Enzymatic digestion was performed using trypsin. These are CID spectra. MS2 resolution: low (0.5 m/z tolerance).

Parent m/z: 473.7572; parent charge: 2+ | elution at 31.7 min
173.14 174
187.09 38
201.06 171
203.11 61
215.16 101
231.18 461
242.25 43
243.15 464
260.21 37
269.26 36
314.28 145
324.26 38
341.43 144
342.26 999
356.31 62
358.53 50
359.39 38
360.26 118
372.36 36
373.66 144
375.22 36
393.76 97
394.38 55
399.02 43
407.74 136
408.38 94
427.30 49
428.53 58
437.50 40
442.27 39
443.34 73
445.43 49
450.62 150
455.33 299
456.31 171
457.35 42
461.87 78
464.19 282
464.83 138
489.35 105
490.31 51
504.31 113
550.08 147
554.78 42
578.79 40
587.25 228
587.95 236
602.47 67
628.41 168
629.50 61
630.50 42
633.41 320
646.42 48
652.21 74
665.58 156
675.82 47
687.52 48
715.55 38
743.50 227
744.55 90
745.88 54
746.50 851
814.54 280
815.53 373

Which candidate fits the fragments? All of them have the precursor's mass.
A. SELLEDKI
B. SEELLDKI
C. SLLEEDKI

The peptide is SLLEEDKI (C). Series b and y, matched ions: 7 for A, 5 for B and 12 for C.

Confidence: 0.99
Interpreted peaks: 173.14 (a2); 201.06 (b2); 242.25 (y2-H2O); 260.21 (y2); 314.28 (b3); 375.22 (y3); 408.38 (b7^2+); 443.34 (b4); 464.83 (parent-H2O^2+); 504.31 (y4); 633.41 (y5); 687.52 (b6); 746.50 (y6); 815.53 (b7)